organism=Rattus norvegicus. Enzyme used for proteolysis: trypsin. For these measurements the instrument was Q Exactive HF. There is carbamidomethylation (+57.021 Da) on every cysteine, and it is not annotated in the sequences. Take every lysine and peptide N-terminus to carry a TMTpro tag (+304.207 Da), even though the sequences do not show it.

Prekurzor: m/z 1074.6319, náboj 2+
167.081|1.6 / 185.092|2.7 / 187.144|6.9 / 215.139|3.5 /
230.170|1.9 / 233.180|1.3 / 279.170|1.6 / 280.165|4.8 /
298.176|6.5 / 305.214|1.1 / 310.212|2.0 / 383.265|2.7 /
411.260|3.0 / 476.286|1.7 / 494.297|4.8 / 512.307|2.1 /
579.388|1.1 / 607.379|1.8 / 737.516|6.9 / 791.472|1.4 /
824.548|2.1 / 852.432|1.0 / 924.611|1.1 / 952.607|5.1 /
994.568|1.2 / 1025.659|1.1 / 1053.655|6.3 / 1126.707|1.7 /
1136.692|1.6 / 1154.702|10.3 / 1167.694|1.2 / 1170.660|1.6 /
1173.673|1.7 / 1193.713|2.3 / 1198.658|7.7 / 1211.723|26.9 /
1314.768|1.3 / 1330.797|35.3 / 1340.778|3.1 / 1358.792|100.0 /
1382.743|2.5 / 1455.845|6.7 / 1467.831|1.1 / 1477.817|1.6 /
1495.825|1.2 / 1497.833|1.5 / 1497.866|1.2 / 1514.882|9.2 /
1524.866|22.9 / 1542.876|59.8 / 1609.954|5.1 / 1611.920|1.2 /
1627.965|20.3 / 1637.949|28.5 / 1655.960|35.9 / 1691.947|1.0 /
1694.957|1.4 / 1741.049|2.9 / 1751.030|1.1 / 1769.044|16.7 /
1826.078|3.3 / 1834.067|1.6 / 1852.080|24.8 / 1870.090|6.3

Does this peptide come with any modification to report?
No, nothing to report.

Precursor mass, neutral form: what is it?
By the relation M = (m/z − 1.00728) × 2, M is 2147.249 Da.

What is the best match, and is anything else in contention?
KSQTTGFPSLITIF
Confidence in the match: 0.99

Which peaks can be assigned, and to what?
- 279.170: y2+ +IF
- 994.568: y9+
- 737.516: b1+ +K
- 824.548: b2+ +S
- 952.607: b3+ +Q
- 1053.655: b4+ +T
- 1154.702: b5+ +T
- 1211.723: b6+ +G
- 1358.792: b7+ +F
- 1455.845: b8+ +P
- 1542.876: b9+ +S
- 1655.960: b10+ +L
- 1769.044: b11+ +I
- 1870.090: b12+ +T
- 1136.692: b5-H2O+
- 1193.713: b6-H2O+
- 1340.778: b7-H2O+
- 1524.866: b9-H2O+
- 1637.949: b10-H2O+
- 1751.030: b11-H2O+
- 1852.080: b12-H2O+
- 924.611: a3+
- 1025.659: a4+
- 1126.707: a5+
- 1330.797: a7+
- 1514.882: a9+
- 1627.965: a10+
- 1741.049: a11+
- 167.081: int(PS-H2O)
- 185.092: int(PS)
- 187.144: int(IT-CO)
- 215.139: int(IT)
- 280.165: int(PSL-H2O)
- 298.176: int(PSL)
- 411.260: int(PSLI)
- 512.307: int(PSLIT)
- 305.214: cleaved tag

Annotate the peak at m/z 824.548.
The peak at m/z 824.548 comes from b2+, that is, the first 2 residues (KS), charge 1+.

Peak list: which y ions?
y2 and y9.

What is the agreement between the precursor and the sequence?
The m/z should be 1074.6316 in theory, so the error is +0.2 ppm.

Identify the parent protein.
Protein phosphatase 3 catalytic subunit alpha (Ppp3ca, P63329), residues 293 to 306; it is shared, with other genes numbering 1.